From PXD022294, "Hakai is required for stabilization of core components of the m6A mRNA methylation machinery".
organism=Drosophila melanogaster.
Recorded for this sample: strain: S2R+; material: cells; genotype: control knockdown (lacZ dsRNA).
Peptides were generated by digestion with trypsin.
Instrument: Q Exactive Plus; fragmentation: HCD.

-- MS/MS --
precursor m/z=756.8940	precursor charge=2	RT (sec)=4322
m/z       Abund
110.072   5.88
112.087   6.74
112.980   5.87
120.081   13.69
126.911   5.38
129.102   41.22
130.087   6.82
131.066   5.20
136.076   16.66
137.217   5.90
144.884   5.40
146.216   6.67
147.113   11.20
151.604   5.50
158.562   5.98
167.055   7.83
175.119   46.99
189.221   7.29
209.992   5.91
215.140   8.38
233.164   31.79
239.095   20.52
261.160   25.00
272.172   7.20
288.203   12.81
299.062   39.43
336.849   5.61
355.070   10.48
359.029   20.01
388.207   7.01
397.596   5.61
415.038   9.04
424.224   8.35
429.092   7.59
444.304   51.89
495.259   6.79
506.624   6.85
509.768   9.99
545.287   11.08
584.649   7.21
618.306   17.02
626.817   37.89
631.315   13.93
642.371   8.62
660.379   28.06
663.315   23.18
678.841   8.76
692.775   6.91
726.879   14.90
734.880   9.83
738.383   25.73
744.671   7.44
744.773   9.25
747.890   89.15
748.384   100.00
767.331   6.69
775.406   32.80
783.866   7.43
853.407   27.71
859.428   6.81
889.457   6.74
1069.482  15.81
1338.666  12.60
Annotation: 175.119 -> y1 +R, 288.203 -> y2 +I, 444.304 -> y3 +R, 660.379 -> y5 +TD, 775.406 -> y6 +D, 388.207 -> y6 2+, 509.768 -> y8 2+ +KD, 545.287 -> y9 2+ +A, 626.817 -> y10 2+ +Y, 261.160 -> b2 +FI, 424.224 -> b3 +Y, 495.259 -> b4 +A, 738.383 -> b6 +KD, 853.407 -> b7 +D, 1069.482 -> b9 +TD, 1338.666 -> b11 +RI, 642.371 -> y5-H2O, 618.306 -> y10-NH3 2+, 233.164 -> a2, 747.890 -> parent-H2O 2+, 748.384 -> parent-NH3 2+, 112.087 -> immonium R-NH3, 120.081 -> immonium F, 136.076 -> immonium Y
Putative peptide: FIYAKDDTDRIR (prob. 99%)
Formula: C67H105N19O21
Calculated monoisotopic mass: 1511.7732 Da
Precursor error: +0.1 ppm
Matched intensity: 62%
Cleavages seen: 8 of 11
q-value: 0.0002
Species: Drosophila melanogaster
Observed mass: 1511.773 Da